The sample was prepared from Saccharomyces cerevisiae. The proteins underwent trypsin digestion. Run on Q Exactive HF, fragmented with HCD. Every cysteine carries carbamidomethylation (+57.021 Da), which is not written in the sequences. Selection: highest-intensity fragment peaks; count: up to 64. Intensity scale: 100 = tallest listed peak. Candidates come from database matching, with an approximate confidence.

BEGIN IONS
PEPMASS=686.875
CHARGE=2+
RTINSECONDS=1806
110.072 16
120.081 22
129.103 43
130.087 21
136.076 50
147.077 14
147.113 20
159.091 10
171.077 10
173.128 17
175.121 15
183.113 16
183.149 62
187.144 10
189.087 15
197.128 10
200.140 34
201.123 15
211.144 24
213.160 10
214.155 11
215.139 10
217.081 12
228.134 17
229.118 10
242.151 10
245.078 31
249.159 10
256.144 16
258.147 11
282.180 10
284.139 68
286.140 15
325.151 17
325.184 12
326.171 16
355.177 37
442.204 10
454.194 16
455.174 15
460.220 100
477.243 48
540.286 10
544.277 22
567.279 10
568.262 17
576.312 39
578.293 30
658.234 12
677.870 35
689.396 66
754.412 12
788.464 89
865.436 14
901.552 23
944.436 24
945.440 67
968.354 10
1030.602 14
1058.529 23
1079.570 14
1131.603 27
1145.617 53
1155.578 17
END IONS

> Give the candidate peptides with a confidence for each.
QVDEIVLVGGSTR - 99%

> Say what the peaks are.
y1+ 175.121; a2+ 200.140; b2+ 228.134; b3-H2O+ 325.151; b4-H2O+ 454.194; b4-NH3+ 455.174; y5-NH3+ 460.220; y5+ 477.243; b5-H2O+ 567.279; b5-NH3+ 568.262; y6+ 576.312; p-H2O++ 677.870; y7+ 689.396; y8+ 788.464; y9+ 901.552; y10+ 1030.602; b11-H2O+ 1079.570; y11+ 1145.617

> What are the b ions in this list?
b2.

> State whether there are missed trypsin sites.
It has none.